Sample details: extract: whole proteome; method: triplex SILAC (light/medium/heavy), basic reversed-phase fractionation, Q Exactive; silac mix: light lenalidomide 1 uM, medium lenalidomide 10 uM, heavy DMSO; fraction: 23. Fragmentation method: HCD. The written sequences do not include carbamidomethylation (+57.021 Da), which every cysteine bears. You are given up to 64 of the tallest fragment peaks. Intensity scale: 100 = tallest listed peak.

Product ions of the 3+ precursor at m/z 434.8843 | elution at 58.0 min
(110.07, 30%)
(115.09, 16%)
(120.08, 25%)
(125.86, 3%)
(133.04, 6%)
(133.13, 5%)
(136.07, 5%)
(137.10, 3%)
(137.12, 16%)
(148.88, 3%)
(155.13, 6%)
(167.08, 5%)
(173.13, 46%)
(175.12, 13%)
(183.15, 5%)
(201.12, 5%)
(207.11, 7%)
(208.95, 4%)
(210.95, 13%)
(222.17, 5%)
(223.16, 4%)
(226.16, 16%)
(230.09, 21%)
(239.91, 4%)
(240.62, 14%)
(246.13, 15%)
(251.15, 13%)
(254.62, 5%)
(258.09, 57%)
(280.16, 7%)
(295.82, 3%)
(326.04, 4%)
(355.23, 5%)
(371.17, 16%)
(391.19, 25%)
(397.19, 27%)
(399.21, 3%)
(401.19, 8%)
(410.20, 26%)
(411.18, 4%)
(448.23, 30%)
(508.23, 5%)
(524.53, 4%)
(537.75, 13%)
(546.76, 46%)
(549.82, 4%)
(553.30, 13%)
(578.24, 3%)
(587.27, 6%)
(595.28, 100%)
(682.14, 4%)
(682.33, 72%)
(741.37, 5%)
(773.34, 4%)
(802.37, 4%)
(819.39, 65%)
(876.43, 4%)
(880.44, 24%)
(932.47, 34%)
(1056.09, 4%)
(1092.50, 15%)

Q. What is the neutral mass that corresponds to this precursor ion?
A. 1301.631 Da, i.e. (m/z − 1.00728) × 3.

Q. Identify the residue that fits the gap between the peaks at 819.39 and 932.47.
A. The spacing of 113.08 matches leucine or isoleucine (L/I), whose residue mass is 113.08.

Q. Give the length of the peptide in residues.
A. Its length is 10 residues.

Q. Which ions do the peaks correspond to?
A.
imm. H: 110.07
imm. F: 120.08
imm. C(cam): 133.04
y1: 175.12
a2: 183.15
internal PC-CO: 230.09
internal LH: 251.15
internal PC: 258.09
b3: 371.17
y9^3: 397.19
y6-H2O^2: 401.19
y6^2: 410.20
internal CLH: 411.18
y3: 448.23
b8^2: 508.23
y8-H2O^2: 537.75
y8^2: 546.76
y9^2: 595.28
y5: 682.33
y6-NH3: 802.37
y6: 819.39
y7: 932.47
y8: 1092.50

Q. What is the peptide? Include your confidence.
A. LPCLHSFCLR 0.99